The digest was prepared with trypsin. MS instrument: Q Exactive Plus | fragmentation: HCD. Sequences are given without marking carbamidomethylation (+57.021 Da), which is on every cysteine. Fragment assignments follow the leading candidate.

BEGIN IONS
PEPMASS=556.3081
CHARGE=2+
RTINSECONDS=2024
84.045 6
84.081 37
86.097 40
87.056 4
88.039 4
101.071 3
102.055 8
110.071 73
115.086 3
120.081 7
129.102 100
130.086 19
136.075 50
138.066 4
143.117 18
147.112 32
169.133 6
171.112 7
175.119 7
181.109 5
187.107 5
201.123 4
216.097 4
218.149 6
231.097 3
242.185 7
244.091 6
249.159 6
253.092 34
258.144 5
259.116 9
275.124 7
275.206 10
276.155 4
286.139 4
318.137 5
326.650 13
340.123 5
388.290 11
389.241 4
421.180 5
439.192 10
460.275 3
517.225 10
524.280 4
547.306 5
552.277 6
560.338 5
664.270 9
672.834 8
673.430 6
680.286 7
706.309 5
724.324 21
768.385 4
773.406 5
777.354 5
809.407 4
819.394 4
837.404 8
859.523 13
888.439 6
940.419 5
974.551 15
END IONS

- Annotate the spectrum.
  84.081 (immonium K-NH3); 86.097 (immonium L/I); 88.039 (immonium D); 110.071 (immonium H); 129.102 (y1-H2O); 130.086 (y1-NH3); 143.117 (internal-LG-CO); 147.112 (y1); 171.112 (internal-LG); 187.107 (internal-SV); 242.185 (internal-LK); 253.092 (b2); 275.206 (y2); 286.139 (internal-LGN[Deamidated]); 340.123 (b3); 388.290 (y3); 421.180 (b4-H2O); 439.192 (b4); 524.280 (a5); 547.306 (prec-H2O²⁺); 552.277 (b5); 560.338 (y5); 706.309 (b7-H2O); 724.324 (b7); 809.407 (a8); 819.394 (b8-H2O); 837.404 (b8); 859.523 (y8); 974.551 (y9)

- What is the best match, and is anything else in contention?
  HDSVLGN[Deamidated]LKK
Confidence in the match: secure, 99%

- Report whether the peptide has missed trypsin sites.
  missed=1; after K9.

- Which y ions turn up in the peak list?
  y1, y2, y3, y5, y8 and y9.